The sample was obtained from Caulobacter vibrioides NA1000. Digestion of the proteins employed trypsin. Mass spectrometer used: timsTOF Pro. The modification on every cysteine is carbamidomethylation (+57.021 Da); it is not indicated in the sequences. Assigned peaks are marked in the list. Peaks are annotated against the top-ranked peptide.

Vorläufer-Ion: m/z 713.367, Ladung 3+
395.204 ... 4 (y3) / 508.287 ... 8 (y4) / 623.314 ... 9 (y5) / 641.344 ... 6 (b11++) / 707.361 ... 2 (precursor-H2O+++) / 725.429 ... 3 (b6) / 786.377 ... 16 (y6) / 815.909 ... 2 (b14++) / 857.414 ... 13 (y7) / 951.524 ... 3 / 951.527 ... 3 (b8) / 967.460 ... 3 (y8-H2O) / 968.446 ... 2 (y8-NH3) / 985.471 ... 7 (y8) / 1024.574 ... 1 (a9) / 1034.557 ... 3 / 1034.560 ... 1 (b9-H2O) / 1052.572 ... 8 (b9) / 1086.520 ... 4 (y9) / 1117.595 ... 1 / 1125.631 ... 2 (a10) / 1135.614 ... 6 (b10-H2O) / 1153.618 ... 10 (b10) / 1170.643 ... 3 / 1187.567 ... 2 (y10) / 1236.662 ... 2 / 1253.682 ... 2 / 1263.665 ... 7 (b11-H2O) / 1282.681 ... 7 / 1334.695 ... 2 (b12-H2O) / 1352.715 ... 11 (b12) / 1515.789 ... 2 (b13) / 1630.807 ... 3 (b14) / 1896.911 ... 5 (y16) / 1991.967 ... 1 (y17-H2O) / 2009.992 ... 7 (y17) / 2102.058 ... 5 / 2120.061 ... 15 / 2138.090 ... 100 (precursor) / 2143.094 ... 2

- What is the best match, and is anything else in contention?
  KLTRPEPETTQAYDLGYR
Probability: 0.99

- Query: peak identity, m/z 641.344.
  The peak at m/z 641.344 is b11++: the first 11 residues (KLTRPEPETTQ), charge 2+.